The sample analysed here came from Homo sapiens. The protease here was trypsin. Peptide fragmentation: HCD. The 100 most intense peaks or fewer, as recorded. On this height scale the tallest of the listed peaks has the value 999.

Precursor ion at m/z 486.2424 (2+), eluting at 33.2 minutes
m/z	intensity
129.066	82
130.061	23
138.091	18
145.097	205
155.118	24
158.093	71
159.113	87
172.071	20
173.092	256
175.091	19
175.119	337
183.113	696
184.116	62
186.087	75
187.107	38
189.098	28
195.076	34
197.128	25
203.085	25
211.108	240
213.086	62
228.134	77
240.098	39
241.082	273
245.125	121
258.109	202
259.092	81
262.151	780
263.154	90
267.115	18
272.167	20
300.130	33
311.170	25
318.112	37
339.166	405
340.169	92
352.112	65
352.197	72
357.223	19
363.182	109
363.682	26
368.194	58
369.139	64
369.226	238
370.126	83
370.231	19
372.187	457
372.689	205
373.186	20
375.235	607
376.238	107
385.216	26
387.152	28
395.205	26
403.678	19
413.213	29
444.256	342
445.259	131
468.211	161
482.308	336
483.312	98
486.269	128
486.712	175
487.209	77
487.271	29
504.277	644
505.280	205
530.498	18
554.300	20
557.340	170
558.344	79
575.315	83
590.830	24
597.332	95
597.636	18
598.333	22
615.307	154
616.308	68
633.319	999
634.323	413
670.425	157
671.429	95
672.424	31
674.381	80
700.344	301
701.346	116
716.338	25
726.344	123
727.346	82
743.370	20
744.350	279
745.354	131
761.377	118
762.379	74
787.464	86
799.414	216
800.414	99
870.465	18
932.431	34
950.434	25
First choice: [Gln->pyro-Glu]-QVQEEISR (secure)
Modifications: cyclisation to pyroglutamate on the N-terminus | Error: -1.8 ppm | Share of listed intensity explained: 63% | Bond coverage: 6 of 7 | Source protein: Nucleoporin p58/p45 (NUP58, Q9BVL2) | Taxon: Homo sapiens | Precursor neutral mass: 970.470 Da | Residues whose order the peaks leave open: Q1-V2
Ion assignments:
| m/z | ion |
|---|---|
| 633.32 | y5 |
| 262.15 | y2 |
| 183.11 | a2 |
| 504.28 | y4 |
| 375.24 | y3 |
| 372.19 | y6-H2O++ |
| 634.32 | y5 13C |
| 339.17 | b3 |
| 175.12 | y1 |
| 744.35 | y6-NH3 |
| 241.08 | EE-H2O internal |
| 211.11 | b2 |
| 372.69 | y6-H2O++ 13C |
| 505.28 | y4 13C |
| 258.11 | QE internal |
| 468.21 | b4 |
| 615.31 | y5-H2O |
| 745.35 | y6-NH3 13C |
| 486.27 | y4-H2O |
| 245.13 | y2-NH3 |
| 761.38 | y6 |
| 376.24 | y3 13C |
| 340.17 | b3 13C |
| 263.15 | y2 13C |
| 259.09 | EE internal |
| 228.13 | VQ internal |
| 762.38 | y6 13C |
| 158.09 | y1-NH3 |
| 616.31 | y5-H2O 13C |
| 369.14 | QEE-H2O internal |
| 184.12 | a2 13C |
| 240.10 | QE-H2O internal |
| 487.27 | y4-H2O 13C |
| 387.15 | QEE internal |
| 311.17 | a3 |
| 373.19 | y6-H2O++ 13C2 |
| 743.37 | y6-H2O |
| 357.22 | y3-H2O |